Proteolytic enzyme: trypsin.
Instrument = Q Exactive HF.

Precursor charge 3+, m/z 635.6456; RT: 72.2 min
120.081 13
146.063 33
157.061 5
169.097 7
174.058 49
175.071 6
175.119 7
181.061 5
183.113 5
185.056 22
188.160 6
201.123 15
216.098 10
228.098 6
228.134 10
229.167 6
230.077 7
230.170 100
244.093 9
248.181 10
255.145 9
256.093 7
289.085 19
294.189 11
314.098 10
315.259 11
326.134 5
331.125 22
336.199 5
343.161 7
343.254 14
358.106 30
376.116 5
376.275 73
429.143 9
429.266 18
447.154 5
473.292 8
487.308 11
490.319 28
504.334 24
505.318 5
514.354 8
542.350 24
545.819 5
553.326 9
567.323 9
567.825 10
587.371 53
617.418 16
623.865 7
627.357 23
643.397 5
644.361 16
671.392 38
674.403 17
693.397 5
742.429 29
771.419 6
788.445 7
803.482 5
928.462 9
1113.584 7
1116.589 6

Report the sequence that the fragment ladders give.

The neutral mass of the precursor (m/z 635.6456, 3+) is 1903.915 Da.

y series, C-terminal end first, starting from the mass of water plus a proton (19.018):
y1 376.275: +357.257 = K(+229.16)
y2 490.319: +114.044 = N
y3 587.371: +97.052 = P
y4 674.403: +87.032 = S
y5 788.445: +114.042 = N
The last y ion falls 1116.48 short of MH+, which corresponds to a gap, left open

b ions read from the N-terminal end; the starting point is a proton (1.007):
b1 174.058: +173.051 = M with the terminal +42.01
b2 289.085: +115.027 = D
b3 376.116: +87.031 = S
b4 447.154: +71.038 = A

b 447.154 plus y 788.445 differs from the neutral mass plus two protons by 670.33 = a gap, left open

So far the sequence reads [+42.0106]-MDSA<670.33>NSPNK[+229.1629], with masses in place of the unread parts.

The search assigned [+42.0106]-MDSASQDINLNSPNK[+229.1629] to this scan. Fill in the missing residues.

- SQDINL: calculated 670.329, observed 670.33
Its calculated mass is 1903.915 Da, and the precursor gives 1903.915.

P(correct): 99%
Identified fragments:
ion	m/z
intact tag	230.170
y1	376.275
y3	587.371
b1	174.058
a1	146.063
b3-H2O	358.106
y2	490.319
internal SQD	331.125
b2	289.085
y4	674.403
y3^2	294.189
b4-H2O	429.143
y2-NH3	473.292
internal DIN	343.161
y5	788.445
y5-NH3	771.419
b3	376.116
b4	447.154